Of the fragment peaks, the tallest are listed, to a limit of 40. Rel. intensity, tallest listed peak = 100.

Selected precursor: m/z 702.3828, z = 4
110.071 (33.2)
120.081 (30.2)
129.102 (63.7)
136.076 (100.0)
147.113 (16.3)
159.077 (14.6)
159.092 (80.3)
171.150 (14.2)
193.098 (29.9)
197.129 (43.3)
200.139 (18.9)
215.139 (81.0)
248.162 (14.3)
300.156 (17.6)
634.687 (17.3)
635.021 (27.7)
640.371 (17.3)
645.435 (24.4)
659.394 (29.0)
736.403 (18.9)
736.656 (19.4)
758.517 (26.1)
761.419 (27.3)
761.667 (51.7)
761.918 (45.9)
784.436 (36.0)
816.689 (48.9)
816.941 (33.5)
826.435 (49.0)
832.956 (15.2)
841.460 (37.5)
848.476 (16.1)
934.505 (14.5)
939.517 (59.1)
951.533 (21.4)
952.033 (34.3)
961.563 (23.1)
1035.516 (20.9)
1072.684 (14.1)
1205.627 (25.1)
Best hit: DAIAKPTEIWNYSSGTSNLLSGLLKK
Estimated confidence: very likely
Modified residues: none
Chemical formula: C126H204N32O40
Cleavages seen: 10 of 25
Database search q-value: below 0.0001
Protein match: Beta-lactamase (Celly_2795, F0RB35)
Location: 287-312
Species: Cellulophaga lytica
Order not shown by the fragments: D1-I3, A4-E8, Y12-S13, S14-T16, S17-L19, S21-K25
Annotation:
y1 +K 147.113
y6 645.435
y7 +L 758.517
y10 +SNL 1072.684
y13++ +SGT 659.394
y15++ +YS 784.436
y16++ +N 841.460
y17++ +W 934.505
b3 +DAI 300.156
b8 826.435
b9 +I 939.517
y1-H2O 129.102
y16-NH3++ 832.956
a2 159.077
internal-AK 200.139
imm(Y) 136.076
imm(W) 159.092

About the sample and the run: The study's record names Cellulophaga lytica and Pseudosulfitobacter pseudonitzschiae. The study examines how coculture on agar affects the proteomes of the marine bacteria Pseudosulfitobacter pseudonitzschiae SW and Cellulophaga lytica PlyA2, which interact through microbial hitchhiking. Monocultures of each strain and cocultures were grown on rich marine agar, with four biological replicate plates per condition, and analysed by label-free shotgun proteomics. Conditions of this sample: material: cells from agar colonies; medium: RMAR agar (1.2% agar). Cleavage enzyme: trypsin. MS/MS on Orbitrap Exploris 480, fragmentation by HCD.